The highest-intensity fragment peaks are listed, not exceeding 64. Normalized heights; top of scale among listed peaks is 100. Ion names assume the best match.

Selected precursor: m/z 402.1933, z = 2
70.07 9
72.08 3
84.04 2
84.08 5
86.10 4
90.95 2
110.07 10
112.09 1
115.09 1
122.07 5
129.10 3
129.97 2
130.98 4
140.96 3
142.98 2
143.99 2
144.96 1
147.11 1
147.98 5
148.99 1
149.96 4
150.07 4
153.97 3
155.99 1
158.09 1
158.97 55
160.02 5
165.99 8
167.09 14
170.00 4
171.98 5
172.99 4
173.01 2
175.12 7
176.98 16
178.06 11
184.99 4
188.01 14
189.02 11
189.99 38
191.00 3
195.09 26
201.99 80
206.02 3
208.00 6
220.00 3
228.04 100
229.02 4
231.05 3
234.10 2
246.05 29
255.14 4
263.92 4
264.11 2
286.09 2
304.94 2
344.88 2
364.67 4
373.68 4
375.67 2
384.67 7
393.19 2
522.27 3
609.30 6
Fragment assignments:
175.12: y_1
522.27: y_4
609.30: y_5
373.68: y_6^2+
195.09: b_2
158.09: y_1-17
255.14: y_2-17
364.67: y_6-18^2+
264.11: b_3-18
167.09: a_2
393.19: prec-18^2+
70.07: imm P
110.07: imm H
112.09: imm R-17
Candidates:
* GHSYSPR (prob. 55%)
* anything else (prob. 45%)

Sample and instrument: Species of origin: Homo sapiens. Recorded for this sample: material: brain tissue, Brodmann area 39; extract: sarkosyl-insoluble fraction; clinical group: corticobasal degeneration. Proteolysis: trypsin. Run on Q Exactive HF, fragmented with HCD.